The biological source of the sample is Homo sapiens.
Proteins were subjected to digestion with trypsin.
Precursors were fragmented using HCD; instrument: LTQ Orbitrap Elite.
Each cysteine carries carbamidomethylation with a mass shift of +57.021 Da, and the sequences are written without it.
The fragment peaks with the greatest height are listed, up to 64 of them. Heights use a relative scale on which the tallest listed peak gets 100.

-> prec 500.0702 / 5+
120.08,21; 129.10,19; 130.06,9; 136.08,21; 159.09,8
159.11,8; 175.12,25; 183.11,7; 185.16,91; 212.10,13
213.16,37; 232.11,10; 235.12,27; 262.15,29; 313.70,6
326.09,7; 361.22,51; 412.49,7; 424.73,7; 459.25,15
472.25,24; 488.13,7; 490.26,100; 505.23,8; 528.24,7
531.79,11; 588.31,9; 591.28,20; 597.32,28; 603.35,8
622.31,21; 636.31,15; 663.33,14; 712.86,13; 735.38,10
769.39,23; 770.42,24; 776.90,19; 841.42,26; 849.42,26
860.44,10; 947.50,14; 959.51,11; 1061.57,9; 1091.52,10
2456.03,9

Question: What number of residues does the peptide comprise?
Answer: 22 residues long.

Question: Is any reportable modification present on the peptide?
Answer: Nope.

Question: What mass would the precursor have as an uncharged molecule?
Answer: Take the m/z, subtract 1.00728, multiply what remains by 5, and you get 2495.315 Da.

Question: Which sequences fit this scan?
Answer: VILGAHQEVNLEPHVQEIEVSR (confidence 99%)

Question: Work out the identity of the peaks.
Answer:
y1: 175.12
a2: 185.16
b2: 213.16
internal PH: 235.12
y2: 262.15
y3: 361.22
b8++: 424.73
y4-H2O: 472.25
y4: 490.26
y10-H2O++: 588.31
internal PHVQE: 591.28
y10++: 597.32
y5: 603.35
y7: 860.44
b17++: 947.50
y8: 959.51
b10: 1061.57

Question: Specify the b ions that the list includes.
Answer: b2, b8, b10 and b17.

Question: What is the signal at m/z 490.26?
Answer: What appears at m/z 490.26 is y4, namely the last 4 residues (EVSR), charge 1+.

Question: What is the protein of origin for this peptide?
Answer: Plasminogen (PLG, P00747), residues 635 to 656.